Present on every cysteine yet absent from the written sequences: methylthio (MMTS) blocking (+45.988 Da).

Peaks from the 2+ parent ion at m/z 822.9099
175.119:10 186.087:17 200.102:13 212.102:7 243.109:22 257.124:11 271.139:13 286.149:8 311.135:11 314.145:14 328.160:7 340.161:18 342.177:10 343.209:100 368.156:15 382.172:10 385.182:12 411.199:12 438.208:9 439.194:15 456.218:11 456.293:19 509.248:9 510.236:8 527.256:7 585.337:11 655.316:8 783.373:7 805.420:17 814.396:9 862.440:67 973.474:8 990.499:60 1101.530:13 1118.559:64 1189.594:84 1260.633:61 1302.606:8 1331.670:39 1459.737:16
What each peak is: 175.119 = y1, 186.087 = b2, 200.102 = internal-AQ, 243.109 = b3, 257.124 = internal-QQ, 271.139 = internal-AAQ, 286.149 = a4, 314.145 = b4, 328.160 = internal-AQQ, 342.177 = internal-AAAQ, 343.209 = y3, 368.156 = b5-NH3, 385.182 = b5, 438.208 = b6-H2O, 439.194 = b6-NH3, 456.218 = b6, 456.293 = y4, 509.248 = b7-H2O, 527.256 = b7, 585.337 = y5, 655.316 = b8, 783.373 = b9, 805.420 = y7, 814.396 = p-NH3^2, 862.440 = y8, 973.474 = y9-NH3, 990.499 = y9, 1101.530 = y10-NH3, 1118.559 = y10, 1189.594 = y11, 1260.633 = y12, 1302.606 = b14, 1331.670 = y13, 1459.737 = y15
Top candidate: GQGAAAAQQGGYEIPAR - firm
Calculated monoisotopic mass: 1643.8016 Da; Precursor mass error: +2.2 ppm; Explained intensity: 92%; From protein: Kinesin light chain 4 (Klc4, Q5PQM2); Position in protein: 194-210; Species: Rattus norvegicus; Precursor neutral mass: 1643.805 Da; Residues whose order the peaks leave open: G1-Q2, G11-Y12, P15-A16

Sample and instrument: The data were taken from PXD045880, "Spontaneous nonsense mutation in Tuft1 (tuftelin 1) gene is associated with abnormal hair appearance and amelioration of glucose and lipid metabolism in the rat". Organism: Rattus norvegicus. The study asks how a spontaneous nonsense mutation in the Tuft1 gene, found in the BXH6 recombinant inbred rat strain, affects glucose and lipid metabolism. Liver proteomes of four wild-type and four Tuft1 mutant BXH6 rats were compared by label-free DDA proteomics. The sample: strain: BXH6 recombinant inbred; material: liver; genotype: wild type. Digestion protease: trypsin. Mass spectrometer Orbitrap Exploris 480, fragmentation HCD.